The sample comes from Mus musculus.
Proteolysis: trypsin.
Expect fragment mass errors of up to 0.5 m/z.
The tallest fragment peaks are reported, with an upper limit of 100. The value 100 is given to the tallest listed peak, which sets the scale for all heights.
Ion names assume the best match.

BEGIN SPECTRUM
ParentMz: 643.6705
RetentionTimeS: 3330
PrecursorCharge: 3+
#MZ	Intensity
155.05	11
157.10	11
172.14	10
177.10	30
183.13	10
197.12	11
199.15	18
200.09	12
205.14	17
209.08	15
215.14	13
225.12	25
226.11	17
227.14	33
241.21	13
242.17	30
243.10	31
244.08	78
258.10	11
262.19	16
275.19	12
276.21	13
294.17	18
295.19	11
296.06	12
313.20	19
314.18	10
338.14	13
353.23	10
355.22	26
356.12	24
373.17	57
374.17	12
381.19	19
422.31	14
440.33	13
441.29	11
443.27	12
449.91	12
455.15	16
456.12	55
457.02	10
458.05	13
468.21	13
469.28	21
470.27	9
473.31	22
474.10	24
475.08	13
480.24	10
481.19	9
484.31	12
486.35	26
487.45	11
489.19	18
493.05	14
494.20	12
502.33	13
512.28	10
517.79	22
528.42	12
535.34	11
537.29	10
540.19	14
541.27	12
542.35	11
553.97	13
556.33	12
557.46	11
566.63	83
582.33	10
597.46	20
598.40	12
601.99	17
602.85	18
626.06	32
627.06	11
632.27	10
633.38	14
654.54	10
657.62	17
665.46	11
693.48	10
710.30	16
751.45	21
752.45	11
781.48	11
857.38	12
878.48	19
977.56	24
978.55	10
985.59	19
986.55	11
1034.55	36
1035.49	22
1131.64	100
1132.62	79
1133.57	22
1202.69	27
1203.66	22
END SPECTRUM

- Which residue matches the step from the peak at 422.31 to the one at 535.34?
  A residue mass of 113.08, that of leucine or isoleucine (L/I), matches the observed gap of 113.03.

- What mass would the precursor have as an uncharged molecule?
  The m/z less the proton mass (1.00728), all multiplied by 3, is 1927.990 Da.

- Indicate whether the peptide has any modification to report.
  Negative.

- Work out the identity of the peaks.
  y(10) 1131.64; y(10)^2 566.63; y(10) iso1 1132.62; b(2) 244.08; b(3) 373.17; y(9) 1034.55; b(2)-NH3 227.14; y(11) 1202.69; b(4) 486.35; y(8) 977.56; y(9)^2 517.79; y(11) iso1 1203.66; y(9) iso1 1035.49; y(6) 751.45; y(11)^2 601.99; b(12)^2 633.38; y(3) 422.31; b(3) iso1 374.17; y(2) 275.19; b(4) iso1 487.45; y(6) iso1 752.45; y(4) 535.34; y(8) iso1 978.55; b(5)-NH3 582.33

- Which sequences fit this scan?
  DQELIQAPGPESELFKK, 0.99